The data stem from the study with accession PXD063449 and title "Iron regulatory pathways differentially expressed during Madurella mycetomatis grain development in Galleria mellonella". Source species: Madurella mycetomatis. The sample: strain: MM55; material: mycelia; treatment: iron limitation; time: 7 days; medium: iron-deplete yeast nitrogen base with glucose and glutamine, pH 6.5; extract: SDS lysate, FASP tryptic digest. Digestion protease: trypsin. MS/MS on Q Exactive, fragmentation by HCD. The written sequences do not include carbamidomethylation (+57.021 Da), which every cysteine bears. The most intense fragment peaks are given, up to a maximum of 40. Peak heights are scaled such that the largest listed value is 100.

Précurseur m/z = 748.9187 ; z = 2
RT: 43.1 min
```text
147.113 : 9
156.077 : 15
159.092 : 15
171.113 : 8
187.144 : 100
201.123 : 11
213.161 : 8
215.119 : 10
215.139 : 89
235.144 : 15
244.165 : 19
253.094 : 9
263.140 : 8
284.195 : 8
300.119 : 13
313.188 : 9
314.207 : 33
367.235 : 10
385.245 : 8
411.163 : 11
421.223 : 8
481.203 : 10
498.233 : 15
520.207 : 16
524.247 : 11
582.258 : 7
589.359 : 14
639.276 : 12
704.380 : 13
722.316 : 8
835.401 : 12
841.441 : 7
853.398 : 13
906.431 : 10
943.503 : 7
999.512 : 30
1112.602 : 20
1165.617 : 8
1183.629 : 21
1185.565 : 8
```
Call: TLVAIGTHDLDTIK
Confidence: very strong
Calculated monoisotopic mass: 1495.8246 Da
Explained intensity: 64%
Cleavages seen: 8 of 13
Residues whose order the peaks leave open: T1-L2, G6-T7, L10-I13
Explained peaks:
y1+: 147.113
y5+: 589.359
y6+: 704.380
y7+: 841.441
y7++: 421.223
y9+: 999.512
y10+: 1112.602
y11+: 1183.629
b2+: 215.139
b3+: 314.207
b4+: 385.245
y11-H2O+: 1165.617
b4-H2O+: 367.235
a2+: 187.144
int. VA: 171.113
int. LV: 213.161
int. HD: 253.094
int. LVA: 284.195
int. GTHD: 411.163
int. HDLD: 481.203